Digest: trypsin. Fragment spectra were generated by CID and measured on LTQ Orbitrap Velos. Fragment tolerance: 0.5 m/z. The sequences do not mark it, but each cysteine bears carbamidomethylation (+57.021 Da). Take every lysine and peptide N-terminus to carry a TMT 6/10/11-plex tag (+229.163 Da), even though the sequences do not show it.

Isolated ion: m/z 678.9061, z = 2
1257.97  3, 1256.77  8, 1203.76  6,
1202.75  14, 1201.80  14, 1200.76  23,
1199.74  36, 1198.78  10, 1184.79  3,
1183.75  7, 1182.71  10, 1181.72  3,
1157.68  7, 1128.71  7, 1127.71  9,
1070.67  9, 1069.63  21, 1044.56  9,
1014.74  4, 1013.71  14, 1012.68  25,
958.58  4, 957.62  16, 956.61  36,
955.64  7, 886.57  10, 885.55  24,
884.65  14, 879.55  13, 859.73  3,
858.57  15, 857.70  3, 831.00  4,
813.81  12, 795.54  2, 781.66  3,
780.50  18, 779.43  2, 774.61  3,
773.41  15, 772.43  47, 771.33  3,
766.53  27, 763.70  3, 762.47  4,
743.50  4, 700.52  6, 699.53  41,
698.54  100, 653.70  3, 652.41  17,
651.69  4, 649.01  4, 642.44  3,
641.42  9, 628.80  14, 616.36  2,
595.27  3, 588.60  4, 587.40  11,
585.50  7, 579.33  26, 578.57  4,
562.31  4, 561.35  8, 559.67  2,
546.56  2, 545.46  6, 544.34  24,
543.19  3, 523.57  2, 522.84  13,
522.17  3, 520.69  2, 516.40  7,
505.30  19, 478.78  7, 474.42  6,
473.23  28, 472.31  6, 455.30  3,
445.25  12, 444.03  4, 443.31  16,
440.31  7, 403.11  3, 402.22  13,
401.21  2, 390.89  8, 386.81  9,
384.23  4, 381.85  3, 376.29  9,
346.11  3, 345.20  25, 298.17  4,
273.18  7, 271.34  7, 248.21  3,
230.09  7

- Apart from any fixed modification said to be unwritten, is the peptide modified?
  No, none to report.

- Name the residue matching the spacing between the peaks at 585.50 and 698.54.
  A difference of 113.04 is observed; it matches leucine or isoleucine (L/I), residue mass 113.08.

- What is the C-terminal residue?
  R, that is, arginine.

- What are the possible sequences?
  #1 DGAADLLALLR | high, 99%

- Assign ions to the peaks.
  345.20 (b1) | 402.22 (b2) | 403.11 (b2 isotope) | 445.25 (a3) | 472.31 (y4) | 473.23 (b3) | 474.42 (b3 isotope) | 516.40 (a4) | 544.34 (b4) | 545.46 (b4 isotope) | 585.50 (y5) | 641.42 (b5-H2O) | 642.44 (b5-H2O isotope) | 698.54 (y6) | 699.53 (y6 isotope) | 772.43 (b6) | 773.41 (b6 isotope) | 795.54 (y7-H2O) | 884.65 (y8) | 885.55 (b7) | 886.57 (b7 isotope) | 955.64 (y9) | 956.61 (b8) | 957.62 (b8 isotope) | 1012.68 (y10) | 1013.71 (y10 isotope) | 1069.63 (b9) | 1070.67 (b9 isotope) | 1182.71 (b10) | 1183.75 (b10 isotope)

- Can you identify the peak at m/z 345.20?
  m/z 345.20 is identified as b1, representing the first residue (D), charge 1+.

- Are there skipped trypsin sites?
  None were missed.

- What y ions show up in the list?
  y4, y5, y6, y8, y9 and y10.

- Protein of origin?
  5'-nucleotidase (PECAL_6P04790, A0A8J2SZ85), residues 155 to 165 (not unique: other genes encoding it, 1).